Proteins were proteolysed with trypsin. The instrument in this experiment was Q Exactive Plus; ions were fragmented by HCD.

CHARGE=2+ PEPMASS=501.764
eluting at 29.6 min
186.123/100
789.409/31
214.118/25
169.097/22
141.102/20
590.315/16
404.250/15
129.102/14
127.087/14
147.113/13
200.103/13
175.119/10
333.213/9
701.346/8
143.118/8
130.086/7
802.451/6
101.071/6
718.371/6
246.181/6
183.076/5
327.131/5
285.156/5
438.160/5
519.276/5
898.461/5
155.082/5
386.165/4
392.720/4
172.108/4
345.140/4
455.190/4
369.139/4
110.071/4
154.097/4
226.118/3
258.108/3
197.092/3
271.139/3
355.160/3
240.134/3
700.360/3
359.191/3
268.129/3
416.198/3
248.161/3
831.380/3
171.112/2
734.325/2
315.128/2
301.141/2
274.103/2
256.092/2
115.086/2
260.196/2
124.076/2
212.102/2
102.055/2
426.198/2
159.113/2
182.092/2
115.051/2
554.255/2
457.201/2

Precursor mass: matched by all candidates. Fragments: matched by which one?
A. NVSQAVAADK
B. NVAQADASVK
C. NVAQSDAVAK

Candidate B.

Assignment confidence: almost certain
Fragment annotation: Q immonium (101.071), y1-H2O (129.102), y1-NH3 (130.086), internal VA-CO (143.118), y1 (147.113), internal VA (171.112), internal AQ-CO (172.108), a2 (186.123), b2-NH3 (197.092), internal AQ (200.103), b2 (214.118), y2 (246.181), internal DAS-H2O (256.092), internal ADA (258.108), b3-NH3 (268.129), internal AQA (271.139), internal DAS (274.103), b3 (285.156), internal QAD (315.128), y3 (333.213), internal ADAS (345.140), internal AQAD (386.165), y4 (404.250), y5 (519.276), y6 (590.315), y7-H2O (700.360), y7-NH3 (701.346), y7 (718.371), y8 (789.409)